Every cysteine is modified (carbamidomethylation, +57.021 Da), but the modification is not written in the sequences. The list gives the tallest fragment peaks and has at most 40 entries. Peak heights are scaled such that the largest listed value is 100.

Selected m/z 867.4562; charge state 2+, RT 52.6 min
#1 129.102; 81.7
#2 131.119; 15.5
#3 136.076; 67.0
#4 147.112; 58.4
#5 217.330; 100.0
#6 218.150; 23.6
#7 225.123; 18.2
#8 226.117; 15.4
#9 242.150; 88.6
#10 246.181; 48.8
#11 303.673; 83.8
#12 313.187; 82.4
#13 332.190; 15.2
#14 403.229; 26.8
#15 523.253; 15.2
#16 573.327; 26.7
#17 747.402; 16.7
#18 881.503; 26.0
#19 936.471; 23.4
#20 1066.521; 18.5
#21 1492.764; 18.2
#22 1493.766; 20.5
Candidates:
* LQALDKEYAEGLANAK [0.99]
PTMs: none | Formula: C76H124N20O26 | Calculated monoisotopic mass: 1732.8996 Da | Precursor mass error: -1.0 ppm | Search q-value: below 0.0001 | From protein: Zinc ABC transporter substrate-binding protein AdcA (IGS65_001820, A0AAX1K462) | Position in protein: 184-199 | Order not shown by the fragments: L1-Q2, L4-E7, Y8-E10, G11-L12
Assigned peaks: y1 147.112, y2 218.150, y3 332.190, y4 403.229, y6 573.327, y9 936.471, y14 1492.764, b2 242.150, b3 313.187, y1-H2O 129.102, b2-NH3 225.123, imm Y 136.076, y14 M+1 1493.766

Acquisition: The analysed material came from Streptococcus mutans serotype C. Recorded for this sample: material: cytoplasmic membrane; medium: Terleckyj defined medium; genotype: wild type. Protease for the digest: trypsin. Mass spectrometer: Q Exactive HF.